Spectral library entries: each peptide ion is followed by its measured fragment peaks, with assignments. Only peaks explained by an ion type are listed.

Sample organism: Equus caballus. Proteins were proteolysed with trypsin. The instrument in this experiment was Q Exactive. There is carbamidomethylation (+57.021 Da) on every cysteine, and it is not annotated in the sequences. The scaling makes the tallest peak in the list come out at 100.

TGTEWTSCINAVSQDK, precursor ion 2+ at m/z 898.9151
129.103, 31 = y1-H2O
133.043, 11 = C(cam) immonium
147.113, 27 = y1
159.077, 46 = b2
159.092, 63 = W immonium
213.088, 20 = internal TE-H2O
216.099, 23 = internal SQ
231.098, 26 = internal TE
242.114, 64 = b3-H2O
260.125, 34 = b3
262.141, 37 = y2
331.126, 11 = internal SQD
371.157, 41 = b4-H2O
372.189, 18 = y3-H2O
389.168, 11 = b4
477.232, 100 = y4
576.301, 32 = y5
647.337, 24 = y6
761.383, 36 = y7
1121.534, 38 = y10
1222.572, 41 = y11
P(correct): 99%

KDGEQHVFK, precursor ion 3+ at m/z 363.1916
101.072, 15 = Q immonium
101.108, 3 = a1
102.056, 15 = E immonium
110.072, 71 = H immonium
120.082, 31 = F immonium
129.103, 100 = y1-H2O
130.087, 34 = y1-NH3
145.061, 8 = internal DG-CO
147.113, 35 = y1
159.077, 6 = internal GE-CO
173.057, 7 = internal DG
187.072, 5 = internal GE
209.141, 11 = internal HV-CO
216.135, 5 = a2
227.104, 3 = b2-NH3
237.136, 12 = internal HV
265.659, 4 = y4²⁺
266.125, 4 = internal QH
294.182, 25 = y2
302.099, 4 = internal DGE
321.176, 3 = y5-NH3²⁺
339.647, 5 = b6-NH3²⁺
365.195, 3 = internal QHV
377.159, 3 = internal EQH-H2O
393.251, 8 = y3
395.168, 3 = internal EQH
413.169, 3 = b4-NH3
422.721, 4 = y7²⁺
430.196, 4 = b4
452.190, 3 = internal GEQH
530.311, 5 = y4
541.227, 6 = b5-NH3
641.341, 4 = y5-NH3
658.368, 3 = y5
678.288, 4 = b6-NH3
695.313, 4 = b6
P(correct): 99%

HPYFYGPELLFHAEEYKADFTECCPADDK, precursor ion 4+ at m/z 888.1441
110.072, 100 = H immonium
120.082, 52 = F immonium
129.103, 52 = y1-H2O
130.087, 12 = y1-NH3
133.044, 12 = C(cam) immonium
136.076, 37 = Y immonium
141.103, 6 = internal PA-CO
147.113, 15 = y1
155.082, 5 = internal GP
169.098, 8 = internal PA
181.109, 4 = internal HA-CO
201.087, 5 = internal AE
209.104, 8 = internal HA
227.103, 9 = internal PE
233.129, 29 = internal PY-CO
235.108, 10 = internal DF-CO
235.120, 64 = b2
261.125, 24 = internal PY
262.141, 25 = y2
263.104, 6 = internal DF
283.145, 16 = internal YF-CO
284.126, 15 = internal GPE
285.135, 8 = internal FH
311.140, 6 = internal YF
321.070, 5 = internal CC
329.129, 5 = internal CPA
340.187, 5 = internal PEL
377.168, 11 = y3
380.174, 24 = b3-H2O
399.154, 10 = internal PADD
408.194, 10 = internal PYF
448.205, 5 = y4
467.191, 5 = internal HAEE
527.246, 6 = b4-H2O
705.289, 9 = y6
747.328, 5 = b6-H2O
765.336, 4 = b6
865.321, 11 = y7
973.423, 8 = b8-H2O
991.430, 7 = b8
994.362, 5 = y8
1086.508, 6 = b9-H2O
1095.413, 9 = y9
1104.519, 5 = b9
1199.588, 5 = b10-H2O
1200.596, 5 = b10-H2O 13C
1242.477, 7 = y10
1346.659, 6 = b11-H2O
1347.660, 7 = b11-H2O 13C
1428.545, 7 = y12
P(correct): 99%